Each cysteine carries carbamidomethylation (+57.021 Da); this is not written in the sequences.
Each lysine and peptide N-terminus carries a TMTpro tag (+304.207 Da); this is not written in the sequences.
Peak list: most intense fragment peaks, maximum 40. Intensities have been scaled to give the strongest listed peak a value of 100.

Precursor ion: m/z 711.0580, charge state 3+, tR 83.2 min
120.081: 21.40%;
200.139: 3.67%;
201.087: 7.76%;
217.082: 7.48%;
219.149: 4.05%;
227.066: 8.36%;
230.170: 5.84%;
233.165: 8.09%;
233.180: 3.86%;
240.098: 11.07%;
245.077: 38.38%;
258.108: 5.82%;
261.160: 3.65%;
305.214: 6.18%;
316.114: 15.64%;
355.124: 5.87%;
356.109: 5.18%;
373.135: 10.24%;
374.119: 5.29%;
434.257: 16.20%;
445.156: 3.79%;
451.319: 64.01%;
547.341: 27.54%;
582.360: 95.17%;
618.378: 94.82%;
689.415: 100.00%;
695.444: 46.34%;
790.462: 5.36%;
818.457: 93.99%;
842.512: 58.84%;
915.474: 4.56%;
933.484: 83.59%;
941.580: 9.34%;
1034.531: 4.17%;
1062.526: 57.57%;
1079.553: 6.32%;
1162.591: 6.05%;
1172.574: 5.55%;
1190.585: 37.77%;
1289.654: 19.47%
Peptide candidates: {"ELAAEDEQVFLMK": "almost certain"}
Modified residues: only the fixed ones | Chemical formula: C83[13C]14H157N17[15N]4O29S | Calculated monoisotopic mass: 2130.1528 Da | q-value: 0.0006
Peak labels: 120.081 F immonium | 201.087 AE internal | 217.082 ED-28 internal | 227.066 ED-18 internal | 233.165 FL-28 internal | 240.098 EQ-18 internal | 245.077 ED internal | 258.108 EQ internal | 261.160 FL internal | 305.214 intact tag | 316.114 AED internal | 355.124 DEQ-18 internal | 356.109 EDE-18 internal | 373.135 DEQ internal | 374.119 EDE internal | 434.257 b1 | 445.156 AEDE internal | 451.319 y1 | 547.341 b2 | 582.360 y2 | 618.378 b3 | 689.415 b4 | 695.444 y3 | 790.462 a5 | 818.457 b5 | 842.512 y4 | 915.474 b6-18 | 933.484 b6 | 941.580 y5 | 1034.531 a7 | 1062.526 b7 | 1162.591 a8 | 1172.574 b8-18 | 1190.585 b8 | 1289.654 b9

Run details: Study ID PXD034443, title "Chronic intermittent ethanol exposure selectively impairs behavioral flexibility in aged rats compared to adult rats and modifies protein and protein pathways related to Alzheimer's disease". Derived from Rattus norvegicus. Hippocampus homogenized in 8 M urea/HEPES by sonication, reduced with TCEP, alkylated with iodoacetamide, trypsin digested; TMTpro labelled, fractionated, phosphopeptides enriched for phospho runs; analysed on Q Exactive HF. Conditions of this sample: material: hippocampus; time: aged (70 weeks old at start); tmt mix: ethanol gavage and water gavage rats; fraction: 19. Enzyme: trypsin. What were the spectra measured on? Q Exactive HF.